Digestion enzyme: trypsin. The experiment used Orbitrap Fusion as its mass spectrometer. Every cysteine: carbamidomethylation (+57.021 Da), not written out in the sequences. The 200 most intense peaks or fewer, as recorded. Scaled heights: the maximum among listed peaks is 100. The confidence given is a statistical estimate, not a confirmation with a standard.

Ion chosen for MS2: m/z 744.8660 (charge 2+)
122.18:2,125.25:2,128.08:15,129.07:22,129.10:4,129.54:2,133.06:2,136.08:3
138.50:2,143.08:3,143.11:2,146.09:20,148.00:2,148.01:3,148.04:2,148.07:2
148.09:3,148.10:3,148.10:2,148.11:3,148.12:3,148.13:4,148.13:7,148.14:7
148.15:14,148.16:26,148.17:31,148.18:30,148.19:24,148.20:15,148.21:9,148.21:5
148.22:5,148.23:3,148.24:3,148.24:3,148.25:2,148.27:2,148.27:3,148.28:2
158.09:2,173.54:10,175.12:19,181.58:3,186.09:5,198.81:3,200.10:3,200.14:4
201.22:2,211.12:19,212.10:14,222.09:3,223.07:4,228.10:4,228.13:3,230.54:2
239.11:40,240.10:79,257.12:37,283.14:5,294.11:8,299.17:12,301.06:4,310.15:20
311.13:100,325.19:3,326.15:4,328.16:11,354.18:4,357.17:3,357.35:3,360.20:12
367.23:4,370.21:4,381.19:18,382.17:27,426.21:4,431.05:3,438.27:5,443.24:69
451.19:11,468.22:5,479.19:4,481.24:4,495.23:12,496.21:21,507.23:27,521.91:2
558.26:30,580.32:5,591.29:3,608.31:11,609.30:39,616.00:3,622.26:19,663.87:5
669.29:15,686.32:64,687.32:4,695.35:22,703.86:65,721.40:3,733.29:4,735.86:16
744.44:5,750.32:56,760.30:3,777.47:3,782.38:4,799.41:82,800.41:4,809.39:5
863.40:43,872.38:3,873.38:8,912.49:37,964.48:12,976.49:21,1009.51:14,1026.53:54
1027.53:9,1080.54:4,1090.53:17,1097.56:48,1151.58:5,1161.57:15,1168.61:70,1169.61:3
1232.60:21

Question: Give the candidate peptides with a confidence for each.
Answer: QQAANLIQDM[+15.9949]GQR
Posterior probability: 0.99

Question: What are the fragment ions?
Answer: 143.08 -> AA internal, 158.09 -> y1-NH3, 175.12 -> y1, 186.09 -> AN internal, 200.10 -> QA internal, 200.14 -> NL-CO internal, 228.13 -> NL internal, 239.11 -> b2-H2O, 240.10 -> b2-NH3, 257.12 -> b2, 299.17 -> ANL internal, 310.15 -> b3-H2O, 311.13 -> b3-NH3, 328.16 -> b3, 357.17 -> IQD internal, 360.20 -> y3, 370.21 -> AANL internal, 381.19 -> b4-H2O, 382.17 -> b4-NH3, 443.24 -> y4-CH4SO, 495.23 -> b5-H2O, 496.21 -> b5-NH3, 507.23 -> y4, 558.26 -> y5-CH4SO, 608.31 -> b6-H2O, 609.30 -> b6-NH3, 622.26 -> y5, 686.32 -> y6-CH4SO, 687.32 -> y6-CH4SO M+1, 721.40 -> b7-H2O, 733.29 -> y6-NH3, 735.86 -> p-H2O^2, 750.32 -> y6, 799.41 -> y7-CH4SO, 800.41 -> y7-CH4SO M+1, 863.40 -> y7, 912.49 -> y8-CH4SO, 964.48 -> b9-H2O, 976.49 -> y8, 1026.53 -> y9-CH4SO, 1027.53 -> y9-CH4SO M+1, 1090.53 -> y9, 1097.56 -> y10-CH4SO, 1161.57 -> y10, 1168.61 -> y11-CH4SO, 1169.61 -> y11-CH4SO M+1, 1232.60 -> y11

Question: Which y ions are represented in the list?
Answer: y1, y3, y4, y5, y6, y7, y8, y9, y10 and y11.

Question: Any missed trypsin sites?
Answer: No, none.

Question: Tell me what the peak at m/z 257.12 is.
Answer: m/z 257.12 is assigned as b2, that is, the first 2 residues (QQ), charge 1+.